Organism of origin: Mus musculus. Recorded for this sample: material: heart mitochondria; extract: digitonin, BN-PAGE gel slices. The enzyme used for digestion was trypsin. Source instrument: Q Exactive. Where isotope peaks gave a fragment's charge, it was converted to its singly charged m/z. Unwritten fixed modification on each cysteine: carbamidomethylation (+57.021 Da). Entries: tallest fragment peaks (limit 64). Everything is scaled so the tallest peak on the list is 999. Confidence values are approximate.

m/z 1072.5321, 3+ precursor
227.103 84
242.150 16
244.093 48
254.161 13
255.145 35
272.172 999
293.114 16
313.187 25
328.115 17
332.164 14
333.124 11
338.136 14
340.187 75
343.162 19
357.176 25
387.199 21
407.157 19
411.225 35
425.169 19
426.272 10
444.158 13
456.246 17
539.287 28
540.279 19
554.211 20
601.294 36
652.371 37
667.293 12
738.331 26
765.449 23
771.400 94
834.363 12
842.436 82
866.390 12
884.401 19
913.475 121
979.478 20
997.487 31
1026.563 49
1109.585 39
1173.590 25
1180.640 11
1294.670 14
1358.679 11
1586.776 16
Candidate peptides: {"ESEPELAQLLVDQIYENAM[+15.9949]IAAGLVDDPR": "very likely, 90%"}
Chemical formula: C139H223N35O50S; Explained intensity: 95%; Bonds covered: 11 of 28; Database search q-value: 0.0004; Taxon: Mus musculus; Measured neutral mass: 3214.574 Da; Order not fixed by the main ion series: E1-Q8, L10-E16, N17-A18, G23-L24, V25-D26, P28-R29
Ion assignments: 227.10 (EP internal), 242.15 (QL internal), 244.09 (DQ internal), 254.16 (y2-H2O), 255.15 (y2-NH3), 272.17 (y2), 293.11 (YE internal), 313.19 (LAQ internal), 328.12 (b3-H2O), 332.16 (AM[+15.9949]I internal), 333.12 (NAM[+15.9949] internal), 340.19 (PEL internal), 343.16 (VDQ internal), 357.18 (DQI internal), 387.20 (y3), 407.16 (YEN internal), 411.23 (PELA internal), 425.17 (b4-H2O), 426.27 (LAQL internal), 456.25 (LVDQ internal), 539.29 (PELAQ internal), 554.21 (b5-H2O), 601.29 (y5), 652.37 (PELAQL internal), 667.29 (b6-H2O), 738.33 (b7-H2O), 771.40 (y7), 842.44 (y8), 866.39 (b8-H2O), 884.40 (b8), 913.48 (y9), 979.48 (b9-H2O), 997.49 (b9), 1026.56 (y10), 1173.59 (y11), 1180.64 (y12-CH4SO), 1294.67 (y13-CH4SO), 1358.68 (y13), 1586.78 (y15-CH4SO)